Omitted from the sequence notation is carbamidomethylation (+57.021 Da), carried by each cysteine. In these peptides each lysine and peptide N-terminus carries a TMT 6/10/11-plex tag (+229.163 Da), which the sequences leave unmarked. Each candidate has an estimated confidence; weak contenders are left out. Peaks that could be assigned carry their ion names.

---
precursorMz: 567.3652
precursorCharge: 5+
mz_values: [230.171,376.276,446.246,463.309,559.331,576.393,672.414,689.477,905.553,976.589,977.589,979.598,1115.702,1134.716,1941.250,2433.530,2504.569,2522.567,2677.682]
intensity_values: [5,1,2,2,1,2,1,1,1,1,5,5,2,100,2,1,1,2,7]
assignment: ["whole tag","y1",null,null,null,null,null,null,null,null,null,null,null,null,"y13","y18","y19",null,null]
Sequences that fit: {"VAPAPARPSGPSKALKLGAK": "60%"}

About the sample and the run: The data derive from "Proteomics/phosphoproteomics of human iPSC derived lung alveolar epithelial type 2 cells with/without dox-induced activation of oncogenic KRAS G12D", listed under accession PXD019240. Sample species: Homo sapiens. Experimental condition: strain: iPSC line with NKX2-1 GFP and SFTPC tdTomato reporters; material: iPSC-derived alveolar epithelial type 2 cells; genotype: doxycycline-inducible KRAS G12D in AAVS1; extract: whole proteome; tmt mix: doxycycline vs vehicle. The protease here was trypsin. The mass spectrometer was Q Exactive HF-X. Where isotope peaks gave a fragment's charge, it was converted to its singly charged m/z.